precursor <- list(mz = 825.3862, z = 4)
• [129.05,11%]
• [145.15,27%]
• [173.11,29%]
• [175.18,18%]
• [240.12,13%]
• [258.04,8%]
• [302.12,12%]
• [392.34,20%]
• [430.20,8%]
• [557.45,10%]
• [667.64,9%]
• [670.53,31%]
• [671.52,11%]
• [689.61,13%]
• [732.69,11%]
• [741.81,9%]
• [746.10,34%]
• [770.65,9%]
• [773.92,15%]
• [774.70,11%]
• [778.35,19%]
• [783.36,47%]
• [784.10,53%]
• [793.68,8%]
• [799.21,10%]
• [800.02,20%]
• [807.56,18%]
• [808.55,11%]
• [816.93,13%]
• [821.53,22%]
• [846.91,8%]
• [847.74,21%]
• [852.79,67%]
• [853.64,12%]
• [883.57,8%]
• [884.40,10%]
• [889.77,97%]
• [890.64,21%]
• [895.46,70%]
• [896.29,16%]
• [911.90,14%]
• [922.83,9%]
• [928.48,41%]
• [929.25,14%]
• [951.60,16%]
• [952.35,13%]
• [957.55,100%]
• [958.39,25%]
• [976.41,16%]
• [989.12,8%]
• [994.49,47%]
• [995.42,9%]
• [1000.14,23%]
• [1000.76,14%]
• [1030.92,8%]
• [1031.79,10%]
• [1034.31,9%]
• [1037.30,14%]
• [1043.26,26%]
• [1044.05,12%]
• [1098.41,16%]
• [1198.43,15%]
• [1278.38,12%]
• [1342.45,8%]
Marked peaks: {"175.18": "y1 +R", "783.36": "y6", "392.34": "y6²⁺", "557.45": "y9²⁺ +TND", "670.53": "y11²⁺ +PE", "847.74": "y14²⁺ +KPE", "911.90": "y15²⁺ +K", "976.41": "y16²⁺ +E", "689.61": "y17³⁺ +D", "1098.41": "y18²⁺ +E", "732.69": "y18³⁺", "1198.43": "y20²⁺ +SL", "799.21": "y20³⁺", "1278.38": "y21²⁺ +C[Carbamidomethyl]", "852.79": "y21³⁺", "1342.45": "y22²⁺ +Q", "895.46": "y22³⁺", "928.48": "y23³⁺ +V", "957.55": "y24³⁺ +S", "1000.14": "y25³⁺ +Q", "173.11": "b2 +TA", "302.12": "b3 +E", "430.20": "b4 +Q", "145.15": "a2"}
Candidate peptides:
1. TAEQSVQC[Carbamidomethyl]SLEDEKKPEPETNDTHRVDR (0.99)
Modifications: carbamidomethylation on C8 | Elemental formula: C133H216N42O54S | Precursor mass error: -0.3 ppm | Matched intensity: 48% | Bond coverage: 16 of 27 | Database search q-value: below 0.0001 | Protein match: Uncharacterized protein (TGME49_315510, A0A125YVR2) | Residues: 125-152 | Species: Toxoplasma gondii | Observed mass: 3297.516 Da

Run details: Sample source (organism): Toxoplasma gondii. Isolated conoid preparation run on 12% Bis-Tris SDS-PAGE, lanes cut into three sections and pooled, in-gel trypsin digestion; 2 h gradient on C18 CSH nanocolumn, Orbitrap Eclipse OT-IT-HCD. Digestion: trypsin. The instrument in this experiment was Orbitrap Eclipse. Low-resolution MS/MS; allow 0.5 m/z on fragment masses.